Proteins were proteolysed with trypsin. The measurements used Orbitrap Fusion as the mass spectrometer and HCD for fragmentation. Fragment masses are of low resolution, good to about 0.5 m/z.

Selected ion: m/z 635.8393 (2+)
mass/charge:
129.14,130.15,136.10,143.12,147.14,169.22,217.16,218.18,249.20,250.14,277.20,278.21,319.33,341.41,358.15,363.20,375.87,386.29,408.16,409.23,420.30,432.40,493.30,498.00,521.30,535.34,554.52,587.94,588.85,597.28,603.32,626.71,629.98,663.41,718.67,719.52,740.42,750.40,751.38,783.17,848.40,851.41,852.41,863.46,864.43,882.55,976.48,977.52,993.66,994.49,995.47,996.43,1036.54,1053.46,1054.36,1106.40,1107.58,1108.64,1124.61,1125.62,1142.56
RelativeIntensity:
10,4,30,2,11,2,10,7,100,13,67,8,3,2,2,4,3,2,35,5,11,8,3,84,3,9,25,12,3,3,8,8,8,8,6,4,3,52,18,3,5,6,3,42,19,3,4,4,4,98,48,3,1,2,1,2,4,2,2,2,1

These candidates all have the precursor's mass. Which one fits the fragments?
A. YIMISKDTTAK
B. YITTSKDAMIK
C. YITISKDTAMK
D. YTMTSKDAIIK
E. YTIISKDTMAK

Candidate A.

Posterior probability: 0.99
Peak identities: y1-H2O (129.14), y1 (147.14), y2 (218.18), a2 (249.20), b2 (277.20), y3 (319.33), y7++ (375.87), b3 (408.16), b3 13C (409.23), y4 (420.30), y8++ (432.40), a4 (493.30), y9++ (498.00), b4 (521.30), y5 (535.34), y10++ (554.52), parent-H2O++ (626.71), y6 (663.41), y7 (750.40), y7 13C (751.38), b7 (851.41), b7 13C (852.41), y8 (863.46), y8 13C (864.43), y9-H2O (976.48), y9 (994.49), y9 13C (995.47), b9-NH3 (1036.54), b9 (1053.46), b9 13C (1054.36), b10 (1124.61), b10 13C (1125.62)